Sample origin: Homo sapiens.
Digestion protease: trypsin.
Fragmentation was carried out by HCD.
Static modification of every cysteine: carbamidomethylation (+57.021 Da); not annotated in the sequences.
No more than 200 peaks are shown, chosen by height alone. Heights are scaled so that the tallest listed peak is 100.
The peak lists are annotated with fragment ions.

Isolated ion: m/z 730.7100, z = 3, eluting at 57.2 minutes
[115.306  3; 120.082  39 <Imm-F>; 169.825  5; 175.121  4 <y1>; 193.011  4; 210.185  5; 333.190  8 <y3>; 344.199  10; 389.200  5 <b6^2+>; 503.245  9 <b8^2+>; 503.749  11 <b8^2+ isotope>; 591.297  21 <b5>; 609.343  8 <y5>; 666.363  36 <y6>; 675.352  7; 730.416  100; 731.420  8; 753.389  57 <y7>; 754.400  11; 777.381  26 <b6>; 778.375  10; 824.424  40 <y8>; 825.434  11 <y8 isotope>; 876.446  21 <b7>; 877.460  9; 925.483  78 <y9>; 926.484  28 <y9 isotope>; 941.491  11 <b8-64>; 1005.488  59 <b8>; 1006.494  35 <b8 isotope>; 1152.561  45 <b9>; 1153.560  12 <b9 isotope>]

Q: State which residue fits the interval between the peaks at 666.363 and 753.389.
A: Taking the difference yields 87.026, in agreement with serine (S), residue mass 87.032.

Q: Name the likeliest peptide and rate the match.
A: RSM(+15.99)SLWVEFITASGYLSAR (prob. 0.99)

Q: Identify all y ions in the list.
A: y1, y3, y5, y6, y7, y8 and y9.

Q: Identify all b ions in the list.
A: b5, b6, b7, b8 and b9.